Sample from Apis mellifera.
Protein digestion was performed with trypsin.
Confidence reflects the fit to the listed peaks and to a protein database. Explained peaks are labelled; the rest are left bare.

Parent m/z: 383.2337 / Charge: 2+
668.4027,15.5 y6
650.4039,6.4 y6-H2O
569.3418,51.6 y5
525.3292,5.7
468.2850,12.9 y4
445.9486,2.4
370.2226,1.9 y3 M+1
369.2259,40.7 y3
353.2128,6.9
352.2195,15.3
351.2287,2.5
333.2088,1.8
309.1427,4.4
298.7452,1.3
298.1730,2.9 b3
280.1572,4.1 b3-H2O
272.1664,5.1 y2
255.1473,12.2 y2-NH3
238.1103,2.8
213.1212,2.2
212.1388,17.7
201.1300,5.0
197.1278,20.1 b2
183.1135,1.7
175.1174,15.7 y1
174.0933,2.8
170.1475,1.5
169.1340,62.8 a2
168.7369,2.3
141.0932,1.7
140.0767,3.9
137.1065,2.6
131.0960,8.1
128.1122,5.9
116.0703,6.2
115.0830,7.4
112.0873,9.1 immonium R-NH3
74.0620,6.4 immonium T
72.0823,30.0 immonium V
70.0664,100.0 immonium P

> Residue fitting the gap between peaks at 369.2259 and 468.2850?
Difference 99.0591, in line with valine (V) (residue mass 99.0684).

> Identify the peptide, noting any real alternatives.
PVTVPPR (very high)

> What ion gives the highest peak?
The signal at m/z 70.0664 corresponds to immonium P, namely the immonium ion of proline.

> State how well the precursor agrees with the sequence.
theoretical_mz=383.2345; error=-2.1 ppm.